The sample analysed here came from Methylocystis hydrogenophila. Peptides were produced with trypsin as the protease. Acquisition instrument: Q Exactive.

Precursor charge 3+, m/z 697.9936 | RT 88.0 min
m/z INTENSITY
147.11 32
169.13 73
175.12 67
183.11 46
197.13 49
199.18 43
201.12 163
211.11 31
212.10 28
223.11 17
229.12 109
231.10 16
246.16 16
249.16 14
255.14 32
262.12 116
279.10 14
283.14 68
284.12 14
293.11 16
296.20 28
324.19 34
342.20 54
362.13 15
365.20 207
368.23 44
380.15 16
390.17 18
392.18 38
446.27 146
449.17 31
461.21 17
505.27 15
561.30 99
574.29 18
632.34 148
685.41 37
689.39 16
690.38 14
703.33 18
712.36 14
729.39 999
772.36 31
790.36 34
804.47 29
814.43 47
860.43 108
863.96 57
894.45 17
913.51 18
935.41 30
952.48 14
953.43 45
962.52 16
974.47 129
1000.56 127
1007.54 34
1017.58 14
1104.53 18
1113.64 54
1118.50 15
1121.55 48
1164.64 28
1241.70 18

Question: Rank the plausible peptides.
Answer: EVLYDTSYFNMPADSIAR, 0.99

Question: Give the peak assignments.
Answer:
| m/z | ion |
|---|---|
| 175.12 | y1 |
| 246.16 | y2 |
| 446.27 | y4 |
| 561.30 | y5 |
| 632.34 | y6 |
| 729.39 | y7 |
| 365.20 | y7²⁺ |
| 860.43 | y8 |
| 974.47 | y9 |
| 1121.55 | y10 |
| 229.12 | b2 |
| 342.20 | b3 |
| 505.27 | b4 |
| 1118.50 | b9 |
| 712.36 | y7-NH3 |
| 1104.53 | y10-NH3 |
| 211.11 | b2-H2O |
| 324.19 | b3-H2O |
| 703.33 | b6-H2O |
| 790.36 | b7-H2O |
| 953.43 | b8-H2O |
| 201.12 | a2 |
| 262.12 | internal FN |
| 279.10 | internal YD |
| 284.12 | internal PAD |
| 362.13 | internal YDT-H2O |
| 380.15 | internal YDT |
| 392.18 | internal LYD |